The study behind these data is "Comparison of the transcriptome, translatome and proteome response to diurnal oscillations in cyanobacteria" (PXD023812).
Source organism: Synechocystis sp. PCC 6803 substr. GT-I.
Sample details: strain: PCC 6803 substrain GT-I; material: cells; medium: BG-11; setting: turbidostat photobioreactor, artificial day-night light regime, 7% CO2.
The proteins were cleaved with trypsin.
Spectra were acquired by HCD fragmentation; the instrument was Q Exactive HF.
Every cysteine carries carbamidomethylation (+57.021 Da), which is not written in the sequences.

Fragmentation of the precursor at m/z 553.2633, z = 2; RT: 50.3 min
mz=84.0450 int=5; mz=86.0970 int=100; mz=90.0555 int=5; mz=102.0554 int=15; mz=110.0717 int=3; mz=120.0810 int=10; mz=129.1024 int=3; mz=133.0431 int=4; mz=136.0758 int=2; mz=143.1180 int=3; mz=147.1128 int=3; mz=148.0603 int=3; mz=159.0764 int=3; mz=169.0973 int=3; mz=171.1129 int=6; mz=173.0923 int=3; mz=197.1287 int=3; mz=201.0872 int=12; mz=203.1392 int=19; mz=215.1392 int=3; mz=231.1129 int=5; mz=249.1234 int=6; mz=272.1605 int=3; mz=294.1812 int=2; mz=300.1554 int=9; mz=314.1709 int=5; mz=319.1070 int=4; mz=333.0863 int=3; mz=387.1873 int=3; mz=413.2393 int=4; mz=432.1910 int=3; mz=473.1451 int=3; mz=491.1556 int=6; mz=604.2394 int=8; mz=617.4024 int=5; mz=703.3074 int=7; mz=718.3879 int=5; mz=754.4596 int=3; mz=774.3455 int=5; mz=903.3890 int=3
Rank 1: GDCSAIVAEIA [confident]
Modifications: only the fixed ones
Mass error: -0.1 ppm
Share of listed intensity explained: 79%
Source protein: C-phycocyanin beta subunit (cpcB, Q54714)
Taxon: Synechocystis sp.
Order not fixed by the main ion series: G1-C3, S4-A5
Annotation: 84.0450: E-H2O immonium, 86.0970: L/I immonium, 90.0555: y1, 102.0554: E immonium, 133.0431: C(cam) immonium, 143.1180: int VA-CO, 159.0764: int SA, 171.1129: int VA, 173.0923: int AE-CO, 201.0872: int AE, 203.1392: y2, 272.1605: int SAI, 300.1554: int VAE, 314.1709: y3-H2O, 319.1070: int CSA, 333.0863: b3, 413.2393: int IVAE, 432.1910: int CSAI, 473.1451: b5-H2O, 491.1556: b5, 604.2394: b6, 703.3074: b7, 774.3455: b8, 903.3890: b9